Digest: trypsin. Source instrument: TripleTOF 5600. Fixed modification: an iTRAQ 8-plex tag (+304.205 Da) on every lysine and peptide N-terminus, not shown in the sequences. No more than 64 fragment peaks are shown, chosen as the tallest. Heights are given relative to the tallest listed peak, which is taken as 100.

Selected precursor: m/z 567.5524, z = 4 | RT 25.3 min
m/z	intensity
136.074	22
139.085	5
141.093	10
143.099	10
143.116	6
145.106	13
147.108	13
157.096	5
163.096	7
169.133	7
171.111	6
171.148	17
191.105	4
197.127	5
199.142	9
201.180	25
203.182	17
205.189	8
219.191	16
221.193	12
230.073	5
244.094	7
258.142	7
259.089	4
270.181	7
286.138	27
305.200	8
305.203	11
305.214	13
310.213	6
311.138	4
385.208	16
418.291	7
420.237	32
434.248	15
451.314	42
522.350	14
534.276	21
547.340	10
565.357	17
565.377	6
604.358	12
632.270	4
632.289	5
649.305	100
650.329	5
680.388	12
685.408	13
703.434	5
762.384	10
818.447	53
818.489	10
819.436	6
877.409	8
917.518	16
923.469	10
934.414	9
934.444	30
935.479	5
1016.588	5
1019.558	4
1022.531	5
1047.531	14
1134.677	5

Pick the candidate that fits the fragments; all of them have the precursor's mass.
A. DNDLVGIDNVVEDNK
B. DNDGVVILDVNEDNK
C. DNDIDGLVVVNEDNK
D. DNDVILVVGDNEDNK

Answer: C
Matched fragment ions of the b and y series: 7 for A, 8 for B, 12 for C and 7 for D.

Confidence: 0.99
Assignments:
270.181	int GLV
286.138	int IDG
385.208	int DGLV
420.237	b(1)
451.314	y(1)
534.276	b(2)
565.357	y(2)
632.289	b(3)-NH3
649.305	b(3)
680.388	y(3)
762.384	b(4)
877.409	b(5)
923.469	y(5)
934.444	b(6)
1022.531	y(6)
1047.531	b(7)
Probable second peptide in the scan: ELGVDVVYAK [z=3] - y(2) 522.350, b(3) 604.358, y(3) 685.408, b(5) 818.447, b(6) 917.518, b(7) 1016.588